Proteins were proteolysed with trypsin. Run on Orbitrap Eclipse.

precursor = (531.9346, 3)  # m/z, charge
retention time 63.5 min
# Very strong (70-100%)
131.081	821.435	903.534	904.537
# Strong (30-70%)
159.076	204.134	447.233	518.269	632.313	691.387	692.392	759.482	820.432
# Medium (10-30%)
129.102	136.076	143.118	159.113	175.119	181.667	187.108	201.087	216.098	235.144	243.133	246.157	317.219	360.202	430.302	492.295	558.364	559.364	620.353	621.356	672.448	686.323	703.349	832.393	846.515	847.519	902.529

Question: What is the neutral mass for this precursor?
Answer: Subtract 1.00728 from the m/z and multiply the result by 3: 1592.782 Da.

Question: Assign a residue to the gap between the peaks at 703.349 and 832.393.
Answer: The residue matching the gap of 129.044 is glutamate (E), residue mass 129.043.

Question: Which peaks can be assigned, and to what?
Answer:
* 175.119 = y1 +R
* 246.157 = y2 +A
* 360.202 = y3 +N
* 447.233 = y4 +S
* 518.269 = y5 +A
* 632.313 = y6 +N
* 703.349 = y7 +A
* 832.393 = y8 +E
* 686.323 = y7-NH3
* 235.144 = a2
* 136.076 = Imm-Y

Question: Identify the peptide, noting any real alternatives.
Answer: VYSVELAEANASNAR
Posterior probability: 99%
Apparently also in the isolation window: SAGSSIQLLGK, charge 2, m/z 530.80; its peaks: b2 159.076, y2 204.134, b3 216.098, y3 317.219, y4 430.302, y5 558.364, y9 902.529